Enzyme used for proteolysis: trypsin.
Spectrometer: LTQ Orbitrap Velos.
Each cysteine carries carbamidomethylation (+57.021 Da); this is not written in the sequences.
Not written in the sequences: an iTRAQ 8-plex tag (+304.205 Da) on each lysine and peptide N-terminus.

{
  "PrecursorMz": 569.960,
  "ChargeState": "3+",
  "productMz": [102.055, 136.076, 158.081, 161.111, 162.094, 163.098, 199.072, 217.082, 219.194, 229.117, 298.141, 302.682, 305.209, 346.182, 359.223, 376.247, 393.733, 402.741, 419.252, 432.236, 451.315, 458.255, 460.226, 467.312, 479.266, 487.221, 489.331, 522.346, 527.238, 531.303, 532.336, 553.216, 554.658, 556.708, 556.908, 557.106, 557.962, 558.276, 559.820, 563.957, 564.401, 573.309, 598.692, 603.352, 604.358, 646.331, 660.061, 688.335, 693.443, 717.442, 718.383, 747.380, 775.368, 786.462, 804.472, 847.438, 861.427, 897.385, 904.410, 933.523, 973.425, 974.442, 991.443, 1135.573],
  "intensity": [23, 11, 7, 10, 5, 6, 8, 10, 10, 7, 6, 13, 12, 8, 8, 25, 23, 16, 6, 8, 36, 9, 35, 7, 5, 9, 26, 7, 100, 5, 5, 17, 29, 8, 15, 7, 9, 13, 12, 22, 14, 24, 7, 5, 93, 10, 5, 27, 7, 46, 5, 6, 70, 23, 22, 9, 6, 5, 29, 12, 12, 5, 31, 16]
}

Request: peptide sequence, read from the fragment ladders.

The precursor at m/z 569.960, charge 3+, has a neutral mass of 1706.858 Da.

Reading from the C-terminal end, the y series starts at water plus a proton (19.018):
y(n) 346.182: +327.164 = residues left unassigned
y(n) 460.226: +114.044 = N
y(n) 573.309: +113.083 = L/I
y(n) 688.335: +115.026 = D
y(n) 775.368: +87.033 = S
y(n) 904.410: +129.042 = E
y(n) 991.443: +87.033 = S
From the last y ion to the whole peptide (MH+): 716.42 = residues left unassigned

Reading from the N-terminal end, the b series starts at a proton (1.007):
b1 376.247: +375.240 = A with the terminal +304.21
b2 489.331: +113.084 = L/I
b3 604.358: +115.027 = D
b4 717.442: +113.084 = L/I
b5 804.472: +87.030 = S
b6 933.523: +129.051 = E
b8 1135.573: +202.050 = possibly D + S (order not shown)

These singly charged ions give only part of the sequence: ALDLSESDLN<327.164>. Any L could be I.

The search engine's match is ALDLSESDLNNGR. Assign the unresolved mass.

The gap of 327.164 is NGR, calculated 327.166.
Peptide mass: 1706.874 Da (calculated).

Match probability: 0.90
Labelled peaks:
346.182 y3
460.226 y4
573.309 y5
688.335 y6
775.368 y7
904.410 y8
991.443 y9
376.247 b1
489.331 b2
604.358 b3
717.442 b4
804.472 b5
933.523 b6
1135.573 b8
973.425 y9-H2O
487.221 y9-H2O++
786.462 b5-H2O
563.957 prec-H2O+++
199.072 internal-SE-H2O
217.082 internal-SE
229.117 internal-LD
102.055 immonium E
305.209 intact tag